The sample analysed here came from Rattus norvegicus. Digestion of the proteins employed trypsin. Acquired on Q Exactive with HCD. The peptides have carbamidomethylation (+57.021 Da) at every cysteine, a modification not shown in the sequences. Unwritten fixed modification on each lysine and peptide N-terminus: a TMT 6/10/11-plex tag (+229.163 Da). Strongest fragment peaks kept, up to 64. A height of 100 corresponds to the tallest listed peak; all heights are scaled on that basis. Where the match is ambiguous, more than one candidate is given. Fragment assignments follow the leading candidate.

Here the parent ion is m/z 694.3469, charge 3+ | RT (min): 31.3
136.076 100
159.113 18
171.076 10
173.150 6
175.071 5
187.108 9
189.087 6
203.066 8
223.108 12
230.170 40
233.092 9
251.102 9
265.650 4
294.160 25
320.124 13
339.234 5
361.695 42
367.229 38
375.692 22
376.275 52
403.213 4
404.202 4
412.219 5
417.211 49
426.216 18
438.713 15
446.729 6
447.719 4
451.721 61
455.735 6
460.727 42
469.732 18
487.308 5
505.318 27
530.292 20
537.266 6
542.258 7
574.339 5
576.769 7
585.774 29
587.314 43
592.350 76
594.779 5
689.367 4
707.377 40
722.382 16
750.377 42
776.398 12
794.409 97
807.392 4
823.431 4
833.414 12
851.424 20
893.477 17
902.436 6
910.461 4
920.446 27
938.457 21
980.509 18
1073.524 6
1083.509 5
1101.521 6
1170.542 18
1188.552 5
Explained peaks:
376.275 → y1
505.318 → y2
592.350 → y3
707.377 → y4
794.409 → y5
893.477 → y6
980.509 → y7
367.229 → b1
530.292 → b2
265.650 → b2^2+
587.314 → b3
294.160 → b3^2+
750.377 → b4
375.692 → b4^2+
851.424 → b5
426.216 → b5^2+
938.457 → b6
469.732 → b6^2+
1101.521 → b7
1188.552 → b8
594.779 → b8^2+
487.308 → y2-H2O
574.339 → y3-H2O
689.367 → y4-H2O
776.398 → y5-H2O
833.414 → b5-H2O
417.211 → b5-H2O^2+
920.446 → b6-H2O
460.727 → b6-H2O^2+
1083.509 → b7-H2O
542.258 → b7-H2O^2+
1170.542 → b8-H2O
585.774 → b8-H2O^2+
339.234 → a1
722.382 → a4
823.431 → a5
910.461 → a6
1073.524 → a7
159.113 → internal SV-CO
171.076 → internal TS-H2O
175.071 → internal SD-CO
187.108 → internal SV
189.087 → internal TS
203.066 → internal SD
223.108 → internal SY-CO
233.092 → internal SY-H2O
251.102 → internal SY
136.076 → imm Y
230.170 → cleaved tag
ID: HYGYTSYSVSDSEK - high
Modifications: only the fixed ones
Theoretical neutral mass: 2080.0155 Da
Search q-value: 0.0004
Species: Rattus norvegicus